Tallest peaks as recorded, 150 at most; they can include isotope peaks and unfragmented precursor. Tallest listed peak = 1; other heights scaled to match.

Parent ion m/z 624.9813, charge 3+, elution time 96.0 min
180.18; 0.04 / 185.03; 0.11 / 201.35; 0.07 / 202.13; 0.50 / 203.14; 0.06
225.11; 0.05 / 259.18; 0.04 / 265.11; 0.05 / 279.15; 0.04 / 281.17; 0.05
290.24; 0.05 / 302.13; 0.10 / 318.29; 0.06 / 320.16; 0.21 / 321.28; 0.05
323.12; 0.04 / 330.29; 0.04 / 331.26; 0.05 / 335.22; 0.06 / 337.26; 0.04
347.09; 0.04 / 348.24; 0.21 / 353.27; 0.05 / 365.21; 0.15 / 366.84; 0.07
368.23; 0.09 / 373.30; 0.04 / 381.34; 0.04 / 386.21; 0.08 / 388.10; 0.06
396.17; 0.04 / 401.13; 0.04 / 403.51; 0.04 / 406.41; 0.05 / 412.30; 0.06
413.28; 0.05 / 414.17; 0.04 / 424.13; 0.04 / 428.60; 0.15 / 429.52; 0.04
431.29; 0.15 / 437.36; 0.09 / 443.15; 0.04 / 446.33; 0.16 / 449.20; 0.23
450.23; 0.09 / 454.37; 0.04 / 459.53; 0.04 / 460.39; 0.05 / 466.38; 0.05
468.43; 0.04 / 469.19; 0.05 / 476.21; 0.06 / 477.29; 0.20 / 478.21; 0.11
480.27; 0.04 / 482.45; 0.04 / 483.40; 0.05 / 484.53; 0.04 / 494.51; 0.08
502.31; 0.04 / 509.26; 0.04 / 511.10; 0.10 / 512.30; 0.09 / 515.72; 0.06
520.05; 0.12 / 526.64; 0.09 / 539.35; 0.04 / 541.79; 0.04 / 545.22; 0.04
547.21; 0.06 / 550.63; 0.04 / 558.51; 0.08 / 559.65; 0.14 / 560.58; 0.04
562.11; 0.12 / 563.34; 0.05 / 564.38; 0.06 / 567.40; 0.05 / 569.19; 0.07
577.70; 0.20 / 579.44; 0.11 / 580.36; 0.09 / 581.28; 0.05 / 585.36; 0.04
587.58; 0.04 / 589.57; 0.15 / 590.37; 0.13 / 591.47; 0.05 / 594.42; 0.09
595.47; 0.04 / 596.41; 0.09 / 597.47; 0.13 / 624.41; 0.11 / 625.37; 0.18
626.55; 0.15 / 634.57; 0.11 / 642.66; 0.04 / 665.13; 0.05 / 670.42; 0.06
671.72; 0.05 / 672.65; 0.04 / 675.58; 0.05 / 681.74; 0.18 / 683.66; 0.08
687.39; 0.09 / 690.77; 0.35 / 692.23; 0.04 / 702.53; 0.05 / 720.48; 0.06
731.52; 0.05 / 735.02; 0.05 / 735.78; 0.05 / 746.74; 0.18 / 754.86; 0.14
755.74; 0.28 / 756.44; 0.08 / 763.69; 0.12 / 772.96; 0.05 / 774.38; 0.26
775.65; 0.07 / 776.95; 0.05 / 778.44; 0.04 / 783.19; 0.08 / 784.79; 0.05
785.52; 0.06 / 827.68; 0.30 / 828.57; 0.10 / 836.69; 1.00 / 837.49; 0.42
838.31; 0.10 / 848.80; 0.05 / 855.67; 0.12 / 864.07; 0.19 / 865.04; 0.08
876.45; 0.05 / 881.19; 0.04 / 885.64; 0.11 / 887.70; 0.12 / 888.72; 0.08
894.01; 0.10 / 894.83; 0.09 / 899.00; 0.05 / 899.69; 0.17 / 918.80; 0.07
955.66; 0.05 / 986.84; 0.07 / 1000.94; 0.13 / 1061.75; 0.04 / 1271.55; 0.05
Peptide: SNYELIDILSQLGIEK + a calcium ion in place of two protons (+37.947 Da) (site open)
How sure: probable, 90%
Precursor neutral mass: 1871.922 Da
Peak identities: 202.13 b2+, 259.18 y2-NH3+, 365.21 b3+, 446.33 y4+, 476.21 b4-H2O+, 687.39 y6+, 690.77 y12++, 720.48 b6+, 754.86 y13++, 756.44 y7-H2O+, 774.38 y7+, 836.69 y14++, 864.07 b15++, 887.70 y8+, 888.72 y8+ isotope

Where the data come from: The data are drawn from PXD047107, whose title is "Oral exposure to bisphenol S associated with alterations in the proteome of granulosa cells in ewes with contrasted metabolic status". Sample species: Ovis aries. Sample details: strain: Ile-de-France; material: granulosa cells from preovulatory follicles; fraction: gel band 3. Digested with trypsin. Tandem mass spectra were obtained on LTQ Orbitrap Velos. Expect fragment mass errors of up to 0.5 m/z.